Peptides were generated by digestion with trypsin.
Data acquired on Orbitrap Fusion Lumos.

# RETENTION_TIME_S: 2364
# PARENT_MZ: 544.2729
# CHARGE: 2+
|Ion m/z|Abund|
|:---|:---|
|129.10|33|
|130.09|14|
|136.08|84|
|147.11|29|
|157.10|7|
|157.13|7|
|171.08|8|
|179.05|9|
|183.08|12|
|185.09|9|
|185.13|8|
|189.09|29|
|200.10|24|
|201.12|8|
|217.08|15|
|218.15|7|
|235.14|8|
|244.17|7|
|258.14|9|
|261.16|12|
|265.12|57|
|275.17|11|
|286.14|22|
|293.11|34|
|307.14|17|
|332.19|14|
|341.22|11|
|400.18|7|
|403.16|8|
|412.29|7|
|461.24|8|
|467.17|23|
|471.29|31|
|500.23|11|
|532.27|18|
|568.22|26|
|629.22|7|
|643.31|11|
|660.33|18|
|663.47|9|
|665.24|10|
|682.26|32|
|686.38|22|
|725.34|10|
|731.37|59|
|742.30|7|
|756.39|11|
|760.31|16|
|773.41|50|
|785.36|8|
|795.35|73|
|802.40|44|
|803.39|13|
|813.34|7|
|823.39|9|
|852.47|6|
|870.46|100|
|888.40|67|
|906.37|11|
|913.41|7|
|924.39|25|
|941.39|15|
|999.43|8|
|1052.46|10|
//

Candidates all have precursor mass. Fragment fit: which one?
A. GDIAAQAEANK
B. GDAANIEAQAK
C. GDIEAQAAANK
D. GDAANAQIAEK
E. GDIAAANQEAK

Best fit: A

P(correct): 0.99
Ions assigned: {"y1-H2O": 129.10, "y1-NH3": 130.09, "y1": 147.11, "a3": 258.14, "y2": 261.16, "b3": 286.14, "y3": 332.19, "internal-AQAE": 400.18, "y4": 461.24, "y5": 532.27, "y6-NH3": 643.31, "y6": 660.33, "y7": 731.37, "y8": 802.40}
Likely also present: YELNTC(+57.02)C(+57.02)K [z=2] - b2 293.11, y2 307.14, y3 467.17, y4 568.22, y5 682.26, y6 795.35, y7 924.39